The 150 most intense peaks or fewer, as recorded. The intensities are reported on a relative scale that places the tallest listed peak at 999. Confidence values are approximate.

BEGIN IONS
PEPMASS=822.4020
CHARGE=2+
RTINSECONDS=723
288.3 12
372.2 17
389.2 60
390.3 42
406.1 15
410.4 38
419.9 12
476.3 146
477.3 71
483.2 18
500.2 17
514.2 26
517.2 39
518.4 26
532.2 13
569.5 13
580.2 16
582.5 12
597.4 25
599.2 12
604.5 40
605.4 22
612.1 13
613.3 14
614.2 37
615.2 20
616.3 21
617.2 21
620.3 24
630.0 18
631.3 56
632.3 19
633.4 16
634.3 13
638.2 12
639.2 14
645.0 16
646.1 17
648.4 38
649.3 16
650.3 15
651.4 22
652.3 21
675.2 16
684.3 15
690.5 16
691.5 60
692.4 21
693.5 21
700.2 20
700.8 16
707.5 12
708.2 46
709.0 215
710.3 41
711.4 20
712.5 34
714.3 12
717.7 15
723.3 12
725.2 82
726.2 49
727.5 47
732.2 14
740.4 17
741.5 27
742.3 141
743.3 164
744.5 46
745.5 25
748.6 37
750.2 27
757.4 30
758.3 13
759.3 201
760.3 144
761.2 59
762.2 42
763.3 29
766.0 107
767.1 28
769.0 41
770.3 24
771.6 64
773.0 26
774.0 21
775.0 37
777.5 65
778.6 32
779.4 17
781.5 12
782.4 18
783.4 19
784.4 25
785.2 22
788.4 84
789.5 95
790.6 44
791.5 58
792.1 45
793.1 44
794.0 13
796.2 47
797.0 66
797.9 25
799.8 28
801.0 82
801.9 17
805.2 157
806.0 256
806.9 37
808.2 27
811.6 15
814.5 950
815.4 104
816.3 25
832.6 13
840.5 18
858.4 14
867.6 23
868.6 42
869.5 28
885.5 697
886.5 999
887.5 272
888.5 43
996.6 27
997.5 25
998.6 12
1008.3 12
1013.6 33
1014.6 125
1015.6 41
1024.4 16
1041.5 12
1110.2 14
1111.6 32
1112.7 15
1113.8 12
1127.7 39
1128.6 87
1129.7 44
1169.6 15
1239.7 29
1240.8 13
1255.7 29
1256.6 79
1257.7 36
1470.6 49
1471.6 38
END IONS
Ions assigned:
  476.3 y4
  517.2 b4
  604.5 y5
  614.2 b5-NH3
  631.3 b5
  632.3 b5 isotope
  691.5 y6
  692.4 y6 isotope
  742.3 b6-NH3
  759.3 b6
  770.3 y7-H2O
  788.4 y7
  868.6 y8-NH3
  869.5 y8-NH3 isotope
  885.5 y8
  996.6 y9-NH3
  1013.6 y9
  1127.7 y10
Peptide candidates:
1. NNC(cam)QNQPPSKSTIR (0.99)
Modifications: carbamidomethylation on C3 | Chemical formula: C65H110N24O24S | Backbone bonds with an ion: 7 of 13 | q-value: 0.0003 | Residues the ladder does not order: N1-Q4, S11-R14

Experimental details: The sample: run type: standard; material: synthetic tryptic peptide pool. Recorded with CID fragmentation (instrument: Orbitrap Fusion ETD). Low-resolution MS/MS; allow 0.5 m/z on fragment masses. The peptides are synthetic standards.